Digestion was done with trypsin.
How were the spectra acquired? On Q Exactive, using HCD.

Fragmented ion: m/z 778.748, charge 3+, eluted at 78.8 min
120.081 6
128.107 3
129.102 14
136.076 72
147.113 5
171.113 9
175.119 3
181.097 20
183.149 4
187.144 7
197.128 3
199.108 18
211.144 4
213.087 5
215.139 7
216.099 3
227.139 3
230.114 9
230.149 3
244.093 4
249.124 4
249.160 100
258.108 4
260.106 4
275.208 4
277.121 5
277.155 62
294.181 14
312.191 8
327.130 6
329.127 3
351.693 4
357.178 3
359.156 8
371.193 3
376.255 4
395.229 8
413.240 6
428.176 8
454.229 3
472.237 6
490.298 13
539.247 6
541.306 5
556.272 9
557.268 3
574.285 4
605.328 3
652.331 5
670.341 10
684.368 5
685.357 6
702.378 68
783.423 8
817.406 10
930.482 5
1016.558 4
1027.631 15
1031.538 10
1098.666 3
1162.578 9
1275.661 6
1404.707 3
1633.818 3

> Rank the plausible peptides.
1. LYIPTITQELMTLDPDNTKK (near certain, 99%)

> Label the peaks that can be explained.
249.160 = a2, 136.076 = immonium Y, 702.378 = y6, 277.155 = b2, 181.097 = internal-PT-H2O, 199.108 = internal-PT, 129.102 = y1-H2O, 294.181 = internal-IPT-H2O, 490.298 = y4, 817.406 = y7, 1031.538 = y9, 670.341 = internal-PTITQE, 556.272 = internal-PDNTK, 230.114 = internal-TQ, 1162.578 = y10, 171.113 = internal-PT-CO, 359.156 = internal-TQE, 312.191 = internal-IPT, 428.176 = internal-PDNT, 187.144 = internal-TI-CO, 215.139 = internal-TI, 472.237 = internal-ITQE, 327.130 = internal-PDN, 685.357 = y6-NH3, 1275.661 = y11, 413.240 = internal-PTIT, 684.368 = y6-H2O, 147.113 = y1, 213.087 = internal-DP, 930.482 = y8, 275.208 = y2, 351.693 = y6 2+, 183.149 = internal-IP-CO, 376.255 = y3, 211.144 = internal-IP, 258.108 = internal-QE, 1404.707 = y12, 605.328 = y5, 371.193 = internal-QEL, 216.099 = internal-NT, 230.149 = internal-TK, 197.128 = internal-TI-H2O, 1633.818 = y14

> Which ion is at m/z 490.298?
The peak at m/z 490.298 belongs to y4, i.e. the last 4 residues (NTKK), charge 1+.

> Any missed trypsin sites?
1 in total, after K19.

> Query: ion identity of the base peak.
The signal at m/z 249.160 is annotated a2: the first 2 residues (LY), charge 1+, minus CO.